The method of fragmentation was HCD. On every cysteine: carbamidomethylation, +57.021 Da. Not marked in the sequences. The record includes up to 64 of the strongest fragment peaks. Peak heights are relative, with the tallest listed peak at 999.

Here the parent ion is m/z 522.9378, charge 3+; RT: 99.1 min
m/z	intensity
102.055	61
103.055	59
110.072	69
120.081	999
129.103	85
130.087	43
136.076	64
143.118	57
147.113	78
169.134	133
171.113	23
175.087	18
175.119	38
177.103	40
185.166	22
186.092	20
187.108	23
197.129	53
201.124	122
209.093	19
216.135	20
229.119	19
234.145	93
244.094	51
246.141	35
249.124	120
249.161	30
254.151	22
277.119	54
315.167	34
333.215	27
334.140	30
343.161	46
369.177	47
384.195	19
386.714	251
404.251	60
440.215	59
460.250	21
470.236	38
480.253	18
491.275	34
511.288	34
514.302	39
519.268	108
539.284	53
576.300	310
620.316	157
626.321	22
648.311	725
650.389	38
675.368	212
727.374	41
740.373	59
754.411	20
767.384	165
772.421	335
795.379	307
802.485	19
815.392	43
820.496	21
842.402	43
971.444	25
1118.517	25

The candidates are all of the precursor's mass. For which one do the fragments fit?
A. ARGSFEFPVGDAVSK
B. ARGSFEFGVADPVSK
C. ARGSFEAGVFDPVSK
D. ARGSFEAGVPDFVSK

Best fit: A

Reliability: secure, 99%
Annotated peaks: 147.113 [y1]; 234.145 [y2]; 333.215 [y3]; 404.251 [y4]; 576.300 [y6]; 675.368 [y7]; 772.421 [y8]; 386.714 [y8 2+]; 460.250 [y9 2+]; 519.268 [b5]; 648.311 [b6]; 795.379 [b7]; 129.103 [y1-H2O]; 130.087 [y1-NH3]; 216.135 [y2-H2O]; 754.411 [y8-H2O]; 491.275 [a5]; 620.316 [a6]; 767.384 [a7]; 143.118 [internal-AV-CO]; 169.134 [internal-PV-CO]; 171.113 [internal-AV]; 187.108 [internal-VS]; 197.129 [internal-PV]; 244.094 [internal-GDA]; 249.124 [internal-FE-CO]; 254.151 [internal-PVG]; 277.119 [internal-FE]; 343.161 [internal-VGDA]; 369.177 [internal-PVGD]; 440.215 [internal-PVGDA]; 539.284 [internal-PVGDAV]; 102.055 [immonium E]; 120.081 [immonium F]